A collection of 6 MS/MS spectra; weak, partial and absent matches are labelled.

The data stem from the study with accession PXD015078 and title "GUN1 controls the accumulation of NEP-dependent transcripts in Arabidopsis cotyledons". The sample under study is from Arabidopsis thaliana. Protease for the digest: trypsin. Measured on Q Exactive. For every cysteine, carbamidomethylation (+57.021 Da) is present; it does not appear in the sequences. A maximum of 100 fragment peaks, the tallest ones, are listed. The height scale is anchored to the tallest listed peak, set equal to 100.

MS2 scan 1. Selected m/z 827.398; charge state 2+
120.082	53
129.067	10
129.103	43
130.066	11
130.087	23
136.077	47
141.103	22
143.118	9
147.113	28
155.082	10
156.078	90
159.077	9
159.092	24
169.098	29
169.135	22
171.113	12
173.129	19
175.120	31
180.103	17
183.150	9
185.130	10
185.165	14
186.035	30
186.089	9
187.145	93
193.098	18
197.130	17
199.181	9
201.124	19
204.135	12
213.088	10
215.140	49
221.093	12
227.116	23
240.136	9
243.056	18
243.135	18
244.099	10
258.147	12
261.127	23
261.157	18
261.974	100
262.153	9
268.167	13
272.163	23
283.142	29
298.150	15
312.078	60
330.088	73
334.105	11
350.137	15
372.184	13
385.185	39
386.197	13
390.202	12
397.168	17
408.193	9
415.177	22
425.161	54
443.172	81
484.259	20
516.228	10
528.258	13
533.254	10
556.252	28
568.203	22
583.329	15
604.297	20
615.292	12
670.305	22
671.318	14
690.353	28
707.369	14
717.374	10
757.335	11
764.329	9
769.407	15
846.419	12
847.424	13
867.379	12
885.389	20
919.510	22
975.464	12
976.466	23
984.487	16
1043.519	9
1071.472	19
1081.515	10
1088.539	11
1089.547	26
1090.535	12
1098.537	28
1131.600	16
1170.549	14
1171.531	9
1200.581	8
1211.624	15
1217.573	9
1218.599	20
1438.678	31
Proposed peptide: no confident match

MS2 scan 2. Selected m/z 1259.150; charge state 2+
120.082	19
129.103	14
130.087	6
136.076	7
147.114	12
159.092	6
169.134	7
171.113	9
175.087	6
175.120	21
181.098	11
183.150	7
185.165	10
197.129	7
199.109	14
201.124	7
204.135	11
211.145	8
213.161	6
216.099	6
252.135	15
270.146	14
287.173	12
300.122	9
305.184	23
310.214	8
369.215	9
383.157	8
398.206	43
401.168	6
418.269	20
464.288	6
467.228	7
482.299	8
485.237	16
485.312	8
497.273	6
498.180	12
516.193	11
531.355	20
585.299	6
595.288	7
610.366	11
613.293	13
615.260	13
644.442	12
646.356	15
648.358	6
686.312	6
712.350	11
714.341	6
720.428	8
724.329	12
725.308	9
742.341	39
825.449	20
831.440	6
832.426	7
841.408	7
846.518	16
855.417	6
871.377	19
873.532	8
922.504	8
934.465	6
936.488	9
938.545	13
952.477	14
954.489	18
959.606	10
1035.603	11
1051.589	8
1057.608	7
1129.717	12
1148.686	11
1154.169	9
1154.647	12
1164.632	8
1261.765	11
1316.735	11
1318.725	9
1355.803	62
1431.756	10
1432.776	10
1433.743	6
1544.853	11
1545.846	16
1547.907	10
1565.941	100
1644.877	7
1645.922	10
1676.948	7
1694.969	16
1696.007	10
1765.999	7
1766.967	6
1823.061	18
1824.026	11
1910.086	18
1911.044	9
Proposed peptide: none found

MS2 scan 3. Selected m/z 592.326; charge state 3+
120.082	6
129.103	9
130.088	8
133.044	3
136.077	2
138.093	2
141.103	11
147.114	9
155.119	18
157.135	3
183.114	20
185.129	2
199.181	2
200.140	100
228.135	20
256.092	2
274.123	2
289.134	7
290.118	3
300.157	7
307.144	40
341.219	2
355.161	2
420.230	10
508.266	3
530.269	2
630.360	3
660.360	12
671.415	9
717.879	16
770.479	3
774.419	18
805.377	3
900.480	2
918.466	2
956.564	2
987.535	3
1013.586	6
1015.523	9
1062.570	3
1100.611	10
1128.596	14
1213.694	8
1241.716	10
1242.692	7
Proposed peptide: unknown

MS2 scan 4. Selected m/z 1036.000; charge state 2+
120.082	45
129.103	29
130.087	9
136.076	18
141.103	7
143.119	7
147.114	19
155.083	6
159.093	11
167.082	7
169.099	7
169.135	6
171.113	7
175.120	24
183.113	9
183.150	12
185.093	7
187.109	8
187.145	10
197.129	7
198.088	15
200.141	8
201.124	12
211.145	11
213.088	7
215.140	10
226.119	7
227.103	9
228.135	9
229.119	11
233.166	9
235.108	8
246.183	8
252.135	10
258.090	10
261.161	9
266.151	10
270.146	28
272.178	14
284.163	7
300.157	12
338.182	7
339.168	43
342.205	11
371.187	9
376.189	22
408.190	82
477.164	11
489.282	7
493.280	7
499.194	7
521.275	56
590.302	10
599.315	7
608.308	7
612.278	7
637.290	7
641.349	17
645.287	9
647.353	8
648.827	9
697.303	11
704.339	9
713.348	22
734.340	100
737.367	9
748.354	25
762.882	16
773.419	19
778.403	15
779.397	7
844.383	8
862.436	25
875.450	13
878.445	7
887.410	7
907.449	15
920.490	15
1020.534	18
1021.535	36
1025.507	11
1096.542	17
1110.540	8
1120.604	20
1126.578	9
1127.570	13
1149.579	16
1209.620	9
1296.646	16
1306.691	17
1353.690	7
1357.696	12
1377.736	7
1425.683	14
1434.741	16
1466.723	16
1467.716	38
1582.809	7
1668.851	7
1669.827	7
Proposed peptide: unassigned

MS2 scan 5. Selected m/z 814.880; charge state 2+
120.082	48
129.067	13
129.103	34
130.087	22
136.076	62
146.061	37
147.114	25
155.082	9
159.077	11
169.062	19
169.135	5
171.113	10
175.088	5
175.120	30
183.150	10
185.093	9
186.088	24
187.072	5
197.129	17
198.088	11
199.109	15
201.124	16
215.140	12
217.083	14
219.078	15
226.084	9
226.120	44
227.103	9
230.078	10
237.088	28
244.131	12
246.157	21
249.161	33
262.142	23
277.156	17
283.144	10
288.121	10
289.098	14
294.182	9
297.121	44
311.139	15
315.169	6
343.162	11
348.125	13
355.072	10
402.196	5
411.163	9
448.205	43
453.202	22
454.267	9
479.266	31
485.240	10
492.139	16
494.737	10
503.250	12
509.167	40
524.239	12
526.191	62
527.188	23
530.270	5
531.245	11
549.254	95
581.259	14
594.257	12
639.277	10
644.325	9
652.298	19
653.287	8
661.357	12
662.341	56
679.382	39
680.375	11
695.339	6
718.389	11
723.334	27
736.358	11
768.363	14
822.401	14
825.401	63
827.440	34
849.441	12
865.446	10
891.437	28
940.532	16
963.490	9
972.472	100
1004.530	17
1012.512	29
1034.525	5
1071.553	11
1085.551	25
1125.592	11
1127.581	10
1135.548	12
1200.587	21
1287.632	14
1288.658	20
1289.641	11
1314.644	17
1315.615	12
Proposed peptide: unknown

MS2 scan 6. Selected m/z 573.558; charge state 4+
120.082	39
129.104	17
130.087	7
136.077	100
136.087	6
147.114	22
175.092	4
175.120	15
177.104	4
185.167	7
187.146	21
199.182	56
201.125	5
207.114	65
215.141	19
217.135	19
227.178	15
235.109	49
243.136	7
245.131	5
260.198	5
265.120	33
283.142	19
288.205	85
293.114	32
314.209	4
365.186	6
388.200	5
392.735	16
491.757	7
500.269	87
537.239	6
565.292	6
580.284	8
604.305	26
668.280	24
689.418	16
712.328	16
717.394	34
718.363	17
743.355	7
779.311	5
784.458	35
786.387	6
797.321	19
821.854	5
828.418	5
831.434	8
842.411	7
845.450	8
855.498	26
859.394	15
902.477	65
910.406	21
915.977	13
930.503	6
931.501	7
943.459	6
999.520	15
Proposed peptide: unknown